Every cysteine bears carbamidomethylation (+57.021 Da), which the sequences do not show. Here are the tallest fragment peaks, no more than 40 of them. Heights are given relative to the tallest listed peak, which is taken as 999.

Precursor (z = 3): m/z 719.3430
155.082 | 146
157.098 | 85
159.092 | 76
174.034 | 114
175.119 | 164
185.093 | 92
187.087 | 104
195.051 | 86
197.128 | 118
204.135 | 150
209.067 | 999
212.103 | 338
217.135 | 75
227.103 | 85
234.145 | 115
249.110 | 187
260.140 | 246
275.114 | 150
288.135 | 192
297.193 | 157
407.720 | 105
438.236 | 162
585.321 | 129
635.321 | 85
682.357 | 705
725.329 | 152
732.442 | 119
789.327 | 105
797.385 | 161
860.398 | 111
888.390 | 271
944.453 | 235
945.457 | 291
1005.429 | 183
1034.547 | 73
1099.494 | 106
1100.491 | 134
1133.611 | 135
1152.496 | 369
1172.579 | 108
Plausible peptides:
1. VPNPEMGYPGGIFDPFGFSK, 90%
Formula: C102H142N22O28S | Monoisotopic mass: 2155.0085 Da | Error: -0.6 ppm | Explained intensity: 35% | Backbone bonds with an ion: 9 of 19 | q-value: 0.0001 | From protein: Chlorophyll a-b binding protein, chloroplastic (LhcI-3, Q75VY8) | Residues: 157-176 | Order not shown by the fragments: V1-P2, N3-G7, P9-G11, P15-F16, G17-F18, S19-K20
Fragment matches:
197.128: b2
212.103: PGG internal
234.145: y2
438.236: y4
682.357: y6
725.329: b7
797.385: y7
860.398: a8
888.390: b8
944.453: y8
1099.494: b11
1100.491: b11 M+1

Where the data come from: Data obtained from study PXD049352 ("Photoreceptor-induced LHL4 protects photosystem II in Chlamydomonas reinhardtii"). Sample from Chlamydomonas reinhardtii. Proteins were subjected to digestion with trypsin. Acquired on Orbitrap Exploris 480.